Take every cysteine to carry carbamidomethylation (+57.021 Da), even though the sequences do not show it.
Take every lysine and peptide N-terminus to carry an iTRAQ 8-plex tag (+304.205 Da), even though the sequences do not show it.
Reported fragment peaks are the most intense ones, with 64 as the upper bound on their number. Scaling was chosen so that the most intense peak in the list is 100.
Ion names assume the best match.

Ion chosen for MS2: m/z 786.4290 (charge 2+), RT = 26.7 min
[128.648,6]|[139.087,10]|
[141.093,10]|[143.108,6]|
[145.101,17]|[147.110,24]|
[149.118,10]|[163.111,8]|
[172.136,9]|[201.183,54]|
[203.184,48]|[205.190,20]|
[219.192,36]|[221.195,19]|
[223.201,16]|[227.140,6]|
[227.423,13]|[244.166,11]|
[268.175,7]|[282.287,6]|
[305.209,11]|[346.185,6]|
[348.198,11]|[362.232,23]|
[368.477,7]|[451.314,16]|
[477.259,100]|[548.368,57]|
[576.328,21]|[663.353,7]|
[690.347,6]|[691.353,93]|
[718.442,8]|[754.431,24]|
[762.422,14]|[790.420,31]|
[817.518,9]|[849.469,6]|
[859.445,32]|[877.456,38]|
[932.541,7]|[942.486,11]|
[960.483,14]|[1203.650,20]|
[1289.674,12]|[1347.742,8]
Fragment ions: y1 +K 451.314; y2 +P 548.368; b1 +G 362.232; b2 +D 477.259; b3 +V 576.328; b4 +D 691.353; b5 +V 790.420; b6 +S 877.456; b6-H2O 859.445; b7-CH4SO 960.483; a5 762.422; p-CH4SO++ 754.431; cleaved tag 305.209
Match: GDVDVSM(+15.99)PK
How sure: firm, 99%
Mods: oxidation on M7; Calculated monoisotopic mass: 1570.8486 Da; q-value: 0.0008; Protein match: AHNAK nucleoprotein (AHNAK, A0A452EQJ4)

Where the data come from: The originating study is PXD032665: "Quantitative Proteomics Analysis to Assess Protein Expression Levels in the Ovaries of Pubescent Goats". Organism: Capra hircus. Experimental condition: strain: Anhui white goat; material: ovary; itraq mix: prepubertal and pubertal ovaries. Proteins were proteolysed with trypsin. MS instrument: Q Exactive HF.